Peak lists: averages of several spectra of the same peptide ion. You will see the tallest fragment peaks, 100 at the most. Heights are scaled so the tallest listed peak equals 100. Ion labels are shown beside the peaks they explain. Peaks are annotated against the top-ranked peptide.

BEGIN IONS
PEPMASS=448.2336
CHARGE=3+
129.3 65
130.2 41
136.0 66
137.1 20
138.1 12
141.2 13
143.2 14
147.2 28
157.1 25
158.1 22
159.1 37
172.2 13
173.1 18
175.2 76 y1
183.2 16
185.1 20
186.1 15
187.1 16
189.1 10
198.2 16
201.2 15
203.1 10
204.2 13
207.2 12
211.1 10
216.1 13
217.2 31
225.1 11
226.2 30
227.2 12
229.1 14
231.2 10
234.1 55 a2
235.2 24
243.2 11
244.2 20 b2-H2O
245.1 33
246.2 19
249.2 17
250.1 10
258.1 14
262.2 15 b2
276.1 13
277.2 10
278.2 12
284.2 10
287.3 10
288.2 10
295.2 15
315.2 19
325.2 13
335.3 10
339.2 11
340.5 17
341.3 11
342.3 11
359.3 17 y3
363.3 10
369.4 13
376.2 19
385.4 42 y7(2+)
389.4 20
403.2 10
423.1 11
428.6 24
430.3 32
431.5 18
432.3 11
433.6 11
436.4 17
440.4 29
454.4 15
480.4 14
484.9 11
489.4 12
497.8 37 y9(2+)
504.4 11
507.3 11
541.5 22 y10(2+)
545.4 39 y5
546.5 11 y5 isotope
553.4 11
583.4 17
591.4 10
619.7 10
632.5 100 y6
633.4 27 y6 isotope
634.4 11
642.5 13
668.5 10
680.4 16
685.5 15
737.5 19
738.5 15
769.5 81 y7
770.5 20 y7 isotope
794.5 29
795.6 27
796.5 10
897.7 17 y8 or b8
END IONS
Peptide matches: {"NFSPQHSVSLAR": "confident, 99%"}
Modified residues: none
Molecular formula: C58H91N19O18
Explained intensity: 28%
Order taken from the database: N1-F2, P4-Q5, V8-S9, L10-A11

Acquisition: Organism(s): Zea mays. For these spectra the fragmentation method was HCD. Fragment masses are of low resolution, good to about 0.5 m/z.